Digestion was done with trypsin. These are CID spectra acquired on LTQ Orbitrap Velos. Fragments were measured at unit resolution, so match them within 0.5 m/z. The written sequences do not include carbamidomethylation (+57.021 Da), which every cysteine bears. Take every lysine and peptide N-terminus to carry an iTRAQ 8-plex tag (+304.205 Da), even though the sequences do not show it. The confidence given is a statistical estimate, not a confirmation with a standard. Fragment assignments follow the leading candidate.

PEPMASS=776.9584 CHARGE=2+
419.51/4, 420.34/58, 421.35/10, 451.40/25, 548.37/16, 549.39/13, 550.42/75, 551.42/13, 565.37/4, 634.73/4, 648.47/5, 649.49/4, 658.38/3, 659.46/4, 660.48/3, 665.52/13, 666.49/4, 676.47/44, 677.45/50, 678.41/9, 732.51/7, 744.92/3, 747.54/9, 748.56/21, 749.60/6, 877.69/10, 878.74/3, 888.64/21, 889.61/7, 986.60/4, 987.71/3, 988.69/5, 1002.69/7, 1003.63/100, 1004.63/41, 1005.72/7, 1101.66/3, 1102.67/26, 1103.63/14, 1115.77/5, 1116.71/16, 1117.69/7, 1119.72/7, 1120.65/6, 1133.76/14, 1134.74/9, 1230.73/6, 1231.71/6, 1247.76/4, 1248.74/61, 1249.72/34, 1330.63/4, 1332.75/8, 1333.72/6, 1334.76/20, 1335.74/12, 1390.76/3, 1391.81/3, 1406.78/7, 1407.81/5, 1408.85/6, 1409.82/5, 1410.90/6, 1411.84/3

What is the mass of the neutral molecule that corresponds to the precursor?
1551.902 Da = 2 × (m/z − 1.00728).

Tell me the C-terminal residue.
Lysine, written K.

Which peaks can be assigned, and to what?
- 451.40: y1
- 550.42: y2
- 665.52: y3
- 877.69: y5
- 1133.76: y7
- 420.34: b1
- 548.37: b2
- 676.47: b3
- 888.64: b5
- 1003.63: b6
- 1102.67: b7
- 988.69: y6-NH3
- 1115.77: y7-H2O
- 1116.71: y7-NH3
- 658.38: b3-H2O
- 659.46: b3-NH3
- 986.60: b6-NH3
- 747.54: a4
- 421.35: b1 M+1
- 551.42: y2 M+1
- 666.49: y3 M+1
- 878.74: y5 M+1
- 889.61: b5 M+1
- 1004.63: b6 M+1
- 1103.63: b7 M+1
- 1117.69: y7-NH3 M+1
- 1134.74: y7 M+1

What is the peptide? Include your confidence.
DQQVLDVK (very strong, 99%)

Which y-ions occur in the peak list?
y1, y2, y3, y5 and y7.